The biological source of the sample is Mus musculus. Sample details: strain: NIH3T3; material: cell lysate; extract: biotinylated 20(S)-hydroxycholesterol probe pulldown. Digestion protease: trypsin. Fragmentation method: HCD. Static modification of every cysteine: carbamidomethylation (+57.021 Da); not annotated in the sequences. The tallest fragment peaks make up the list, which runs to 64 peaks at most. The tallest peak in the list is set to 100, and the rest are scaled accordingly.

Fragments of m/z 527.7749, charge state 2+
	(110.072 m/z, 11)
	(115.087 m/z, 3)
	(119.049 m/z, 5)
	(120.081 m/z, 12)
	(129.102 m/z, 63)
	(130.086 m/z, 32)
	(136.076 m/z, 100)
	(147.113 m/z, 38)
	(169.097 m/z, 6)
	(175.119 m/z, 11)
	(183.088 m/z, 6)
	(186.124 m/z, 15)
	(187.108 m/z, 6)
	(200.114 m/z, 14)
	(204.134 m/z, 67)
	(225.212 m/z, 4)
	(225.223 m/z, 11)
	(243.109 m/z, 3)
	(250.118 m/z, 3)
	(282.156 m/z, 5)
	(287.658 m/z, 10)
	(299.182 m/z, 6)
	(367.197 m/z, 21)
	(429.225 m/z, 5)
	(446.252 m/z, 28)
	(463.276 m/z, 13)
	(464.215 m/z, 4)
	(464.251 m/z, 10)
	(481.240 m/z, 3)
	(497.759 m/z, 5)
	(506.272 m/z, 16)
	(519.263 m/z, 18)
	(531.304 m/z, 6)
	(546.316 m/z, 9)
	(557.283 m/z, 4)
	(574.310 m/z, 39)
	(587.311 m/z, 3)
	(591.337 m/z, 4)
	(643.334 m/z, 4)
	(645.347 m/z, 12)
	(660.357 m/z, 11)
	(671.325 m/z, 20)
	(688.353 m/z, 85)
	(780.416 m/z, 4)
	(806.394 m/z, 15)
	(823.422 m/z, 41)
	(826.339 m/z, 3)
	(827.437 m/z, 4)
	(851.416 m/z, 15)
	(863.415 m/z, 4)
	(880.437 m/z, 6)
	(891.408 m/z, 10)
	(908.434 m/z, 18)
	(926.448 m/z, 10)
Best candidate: (carb)-RVFQNYGK - 90%
Elemental formula: C47H71N15O13 | Error: -0.3 ppm | Intensity explained: 80% | Backbone bonds with an ion: 7 of 7 | Measured neutral mass: 1053.535 Da
Peaks accounted for: 147.113 y1, 204.134 y2, 367.197 y3, 481.240 y4, 200.114 b1, 299.182 b2, 446.252 b3, 574.310 b4, 287.658 b4++, 688.353 b5, 851.416 b6, 908.434 b7, 129.102 y1-H2O, 130.086 y1-NH3, 186.124 y2-H2O, 187.108 y2-NH3, 464.215 y4-NH3, 282.156 b2-NH3, 429.225 b3-NH3, 557.283 b4-NH3, 671.325 b5-NH3, 891.408 b7-NH3, 546.316 a4, 660.357 a5, 823.422 a6, 880.437 a7, 519.263 prec-NH3++, 243.109 int. QN, 120.081 imm F, 136.076 imm Y